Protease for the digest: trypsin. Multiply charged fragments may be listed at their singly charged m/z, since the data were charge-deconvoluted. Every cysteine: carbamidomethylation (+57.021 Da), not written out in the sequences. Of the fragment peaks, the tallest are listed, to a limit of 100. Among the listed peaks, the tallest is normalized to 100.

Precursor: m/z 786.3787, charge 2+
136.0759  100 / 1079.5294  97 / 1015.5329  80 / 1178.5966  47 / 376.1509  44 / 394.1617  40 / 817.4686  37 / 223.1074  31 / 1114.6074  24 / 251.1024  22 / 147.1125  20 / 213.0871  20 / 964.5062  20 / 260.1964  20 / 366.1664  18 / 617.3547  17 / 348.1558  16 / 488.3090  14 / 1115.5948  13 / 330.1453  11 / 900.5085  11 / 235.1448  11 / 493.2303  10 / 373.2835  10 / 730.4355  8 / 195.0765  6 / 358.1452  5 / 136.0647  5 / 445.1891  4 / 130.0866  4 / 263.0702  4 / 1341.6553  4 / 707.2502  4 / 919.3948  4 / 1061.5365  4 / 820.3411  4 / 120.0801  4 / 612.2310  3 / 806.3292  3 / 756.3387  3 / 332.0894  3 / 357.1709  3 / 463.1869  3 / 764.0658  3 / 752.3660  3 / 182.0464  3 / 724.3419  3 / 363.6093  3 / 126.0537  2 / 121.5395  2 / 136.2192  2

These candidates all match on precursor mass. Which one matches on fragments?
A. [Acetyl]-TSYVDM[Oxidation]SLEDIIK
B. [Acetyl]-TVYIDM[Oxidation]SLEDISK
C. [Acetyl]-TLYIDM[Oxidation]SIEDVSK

Option: A; peptide: [Acetyl]-TSYVDM[Oxidation]SLEDIIK. b and y ions matched in the spectrum: 13 for A, 1 for B and 1 for C.

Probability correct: 0.99
Ions assigned: 147.11 y_1 | 260.20 y_2 | 373.28 y_3 | 488.31 y_4 | 617.35 y_5 | 730.44 y_6 | 817.47 y_7 | 964.51 y_8 | 1079.53 y_9 | 1178.60 y_10 | 1341.66 y_11 | 394.16 b_3 | 493.23 b_4 | 130.09 y_1-17 | 900.51 y_8-64 | 1015.53 y_9-64 | 1061.54 y_9-18 | 1114.61 y_10-64 | 213.09 b_2-18 | 376.15 b_3-18 | 366.17 a_3 | 223.11 int SY-28 | 251.10 int SY | 263.07 int DM[Oxidation] | 463.19 int DM[Oxidation]SL | 136.08 imm(Y)